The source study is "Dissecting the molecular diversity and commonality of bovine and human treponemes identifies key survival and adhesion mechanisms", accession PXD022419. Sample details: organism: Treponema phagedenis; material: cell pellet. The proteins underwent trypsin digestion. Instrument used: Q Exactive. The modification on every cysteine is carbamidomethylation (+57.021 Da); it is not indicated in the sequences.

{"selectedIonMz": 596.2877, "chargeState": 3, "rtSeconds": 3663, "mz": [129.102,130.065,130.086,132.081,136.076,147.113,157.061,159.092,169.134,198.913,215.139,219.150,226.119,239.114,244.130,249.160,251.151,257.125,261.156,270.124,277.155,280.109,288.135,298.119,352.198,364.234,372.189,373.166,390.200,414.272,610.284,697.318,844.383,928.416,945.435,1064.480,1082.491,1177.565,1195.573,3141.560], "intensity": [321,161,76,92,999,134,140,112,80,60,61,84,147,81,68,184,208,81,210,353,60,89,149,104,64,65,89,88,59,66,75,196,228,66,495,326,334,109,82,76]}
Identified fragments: 147.11 = y1 | 261.16 = y2 | 390.20 = y3 | 610.28 = y5 | 697.32 = y6 | 844.38 = y7 | 945.44 = y8 | 1082.49 = y9 | 1195.57 = y10 | 1177.57 = b9 | 129.10 = y1-H2O | 130.09 = y1-NH3 | 244.13 = y2-NH3 | 372.19 = y3-H2O | 373.17 = y3-NH3 | 928.42 = y8-NH3 | 1064.48 = y9-H2O | 298.12 = b2-H2O | 288.14 = a2 | 239.11 = int HT | 249.16 = int YI-CO | 251.15 = int LH | 277.16 = int YI | 352.20 = int LHT | 364.23 = int ILH | 136.08 = immonium Y | 159.09 = immonium W
Peptide candidates:
1. EWYILHTFSGYENK (near certain)
Modified residues: none
Molecular formula: C85H115N19O24
Theoretical neutral mass: 1785.8362 Da
Error: +2.8 ppm
Matched intensity: 77%
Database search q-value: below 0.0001
Residues whose order the peaks leave open: E1-I4, G10-Y11